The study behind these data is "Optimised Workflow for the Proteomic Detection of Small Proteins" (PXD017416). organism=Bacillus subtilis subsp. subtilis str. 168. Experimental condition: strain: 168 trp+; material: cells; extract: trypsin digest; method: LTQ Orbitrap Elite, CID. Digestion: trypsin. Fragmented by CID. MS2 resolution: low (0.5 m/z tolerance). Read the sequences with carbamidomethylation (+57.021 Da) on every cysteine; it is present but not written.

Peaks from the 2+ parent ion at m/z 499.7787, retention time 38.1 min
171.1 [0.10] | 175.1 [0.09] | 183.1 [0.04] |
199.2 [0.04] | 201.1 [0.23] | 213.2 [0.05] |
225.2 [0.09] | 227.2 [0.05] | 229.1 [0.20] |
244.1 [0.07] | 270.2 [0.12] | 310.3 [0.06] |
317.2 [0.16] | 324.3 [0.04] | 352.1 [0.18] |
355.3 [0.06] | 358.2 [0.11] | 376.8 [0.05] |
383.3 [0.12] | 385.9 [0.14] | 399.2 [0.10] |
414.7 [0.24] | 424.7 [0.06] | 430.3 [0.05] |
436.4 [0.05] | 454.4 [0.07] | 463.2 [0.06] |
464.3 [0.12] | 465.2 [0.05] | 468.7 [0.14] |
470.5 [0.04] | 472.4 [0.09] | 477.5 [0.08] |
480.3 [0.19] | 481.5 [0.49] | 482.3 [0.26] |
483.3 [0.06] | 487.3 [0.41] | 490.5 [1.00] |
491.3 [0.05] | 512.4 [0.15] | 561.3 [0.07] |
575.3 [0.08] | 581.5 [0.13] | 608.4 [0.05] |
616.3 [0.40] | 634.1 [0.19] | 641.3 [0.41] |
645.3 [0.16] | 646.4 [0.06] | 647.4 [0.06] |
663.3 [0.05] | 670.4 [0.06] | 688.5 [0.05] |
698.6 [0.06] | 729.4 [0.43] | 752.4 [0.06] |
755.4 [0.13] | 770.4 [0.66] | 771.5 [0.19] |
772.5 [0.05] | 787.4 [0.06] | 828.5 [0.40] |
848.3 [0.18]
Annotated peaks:
171.1 → b2
227.2 → y2-NH3
270.2 → b3
383.3 → b4
414.7 → y8++
430.3 → y4
487.3 → y5
490.5 → parent-H2O++
512.4 → b5
608.4 → b7-H2O
616.3 → y6
729.4 → y7
755.4 → b8
828.5 → y8
Assignment: VAVLEGGEPK - 0.99
Molecular formula: C44H75N11O15 | Precursor mass error: -1.6 ppm | Matched intensity: 37% | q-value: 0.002 | From protein: Chaperone protein DnaK (dnaK, P17820) | Protein positions: 16-25 | Species: Bacillus subtilis | Order not fixed by the main ion series: V1-A2, G7-E8, P9-K10